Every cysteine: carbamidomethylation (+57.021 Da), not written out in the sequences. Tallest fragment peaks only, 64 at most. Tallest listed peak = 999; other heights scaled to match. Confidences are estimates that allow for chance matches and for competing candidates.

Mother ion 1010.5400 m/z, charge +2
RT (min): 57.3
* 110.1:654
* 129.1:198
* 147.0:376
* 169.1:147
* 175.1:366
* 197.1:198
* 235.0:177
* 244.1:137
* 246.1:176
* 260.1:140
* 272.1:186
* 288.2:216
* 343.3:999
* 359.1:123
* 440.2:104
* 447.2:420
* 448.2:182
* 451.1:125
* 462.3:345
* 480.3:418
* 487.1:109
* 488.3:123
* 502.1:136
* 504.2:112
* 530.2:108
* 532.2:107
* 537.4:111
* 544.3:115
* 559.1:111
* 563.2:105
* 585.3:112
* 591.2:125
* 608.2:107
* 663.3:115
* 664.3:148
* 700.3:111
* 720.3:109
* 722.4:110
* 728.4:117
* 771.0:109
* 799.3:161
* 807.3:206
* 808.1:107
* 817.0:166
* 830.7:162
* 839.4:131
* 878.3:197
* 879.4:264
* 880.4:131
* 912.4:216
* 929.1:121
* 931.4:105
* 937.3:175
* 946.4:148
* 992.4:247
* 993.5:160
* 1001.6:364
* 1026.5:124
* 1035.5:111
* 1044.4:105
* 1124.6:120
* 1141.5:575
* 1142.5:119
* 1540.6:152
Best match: RNMINVALNN(deam)GTLQHPVK
How sure: 0.40
Close rivals: anything else 0.60
Assignments:
ion	m/z
Imm-H	110.1
a(1) or y(1)-H2O	129.1
y(1)	147.0
y(2)	246.1
y(3)	343.3
y(4)-H2O	462.3
y(4)	480.3
a(4)	487.1
y(5)	608.2
a(6)	700.3
b(6)	728.4
b(7)	799.3
b(15)++	839.4
y(8)	879.4
y(8) 13C	880.4
b(8)	912.4
precursor-H2O++	1001.6
b(9)	1026.5
b(10)-NH3	1124.6
b(10)	1141.5
b(10) 13C	1142.5
b(14)	1540.6

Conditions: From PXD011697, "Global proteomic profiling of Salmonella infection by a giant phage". Taxonomy: Salmonella phage SPN3US. Digestion enzyme: trypsin. Measurements were performed with Orbitrap Fusion Lumos as the instrument. Low-resolution MS/MS; allow 0.5 m/z on fragment masses.